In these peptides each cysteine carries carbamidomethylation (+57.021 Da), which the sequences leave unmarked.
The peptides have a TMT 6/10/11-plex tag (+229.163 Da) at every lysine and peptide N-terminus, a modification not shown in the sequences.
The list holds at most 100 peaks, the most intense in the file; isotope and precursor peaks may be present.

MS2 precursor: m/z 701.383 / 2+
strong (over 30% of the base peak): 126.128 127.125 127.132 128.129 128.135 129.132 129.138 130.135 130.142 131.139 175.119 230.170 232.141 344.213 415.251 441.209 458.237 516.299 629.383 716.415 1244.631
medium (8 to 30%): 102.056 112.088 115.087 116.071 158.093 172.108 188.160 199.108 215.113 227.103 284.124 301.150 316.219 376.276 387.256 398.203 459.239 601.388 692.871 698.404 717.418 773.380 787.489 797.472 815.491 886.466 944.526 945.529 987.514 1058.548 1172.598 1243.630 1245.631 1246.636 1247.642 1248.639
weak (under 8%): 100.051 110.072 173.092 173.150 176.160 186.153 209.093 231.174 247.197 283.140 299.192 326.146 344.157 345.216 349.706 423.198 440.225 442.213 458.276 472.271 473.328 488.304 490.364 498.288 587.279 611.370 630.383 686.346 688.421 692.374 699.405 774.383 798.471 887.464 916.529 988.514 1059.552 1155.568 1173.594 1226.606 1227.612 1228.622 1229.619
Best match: NATLSVEPEGR
Conf.: high
Elemental formula: C56[13C]4H101N16[15N]O21
Species: Mus musculus
Neutral mass: 1400.751 Da
Specificity: one end was not made by the enzyme
Residues whose order the peaks leave open: P8-E9
Fragment annotation:
458.237: y4
232.141: y2
131.139: reporter ion
127.132: reporter ion
230.170: intact tag
129.138: reporter ion
129.132: reporter ion
130.135: reporter ion
716.415: b5
130.142: reporter ion
127.125: reporter ion
128.135: reporter ion
344.213: b1
516.299: b3
128.129: reporter ion
175.119: y1
441.209: y4-NH3
415.251: b2
629.383: b4
126.128: reporter ion
944.526: b7
698.404: b5-H2O
227.103: internal-EP
387.256: a2
158.093: y1-NH3
797.472: b6-H2O
199.108: internal-EP-CO
815.491: b6
773.380: y7
316.219: a1
717.418: b5 13C
459.239: y4 13C
886.466: y8
987.514: y9
1058.548: y10
112.088: imm. R-NH3
284.124: internal-PEG
215.113: y2-NH3
945.529: b7 13C
102.056: imm. E
787.489: a6
601.388: a4
692.871: precursor-NH3++
488.304: a3
699.405: b5-H2O 13C
498.288: b3-H2O
916.529: a7
587.279: y5
688.421: a5
630.383: b4 13C
611.370: b4-H2O
1059.552: y10 13C
440.225: y4-H2O
442.213: y4-NH3 13C
344.157: y3-NH3
988.514: y9 13C
686.346: y6
798.471: b6-H2O 13C
887.464: y8 13C
345.216: b1 13C
173.092: internal-AT
774.383: y7 13C
231.174: intact tag 13C
209.093: internal-EP-H2O
692.374: precursor-H2O++

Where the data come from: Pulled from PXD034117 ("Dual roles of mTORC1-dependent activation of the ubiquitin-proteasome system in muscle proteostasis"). Sample organism: Mus musculus. Experimental condition: material: skeletal muscle. Digested with trypsin. What were the spectra measured on? Q Exactive HF.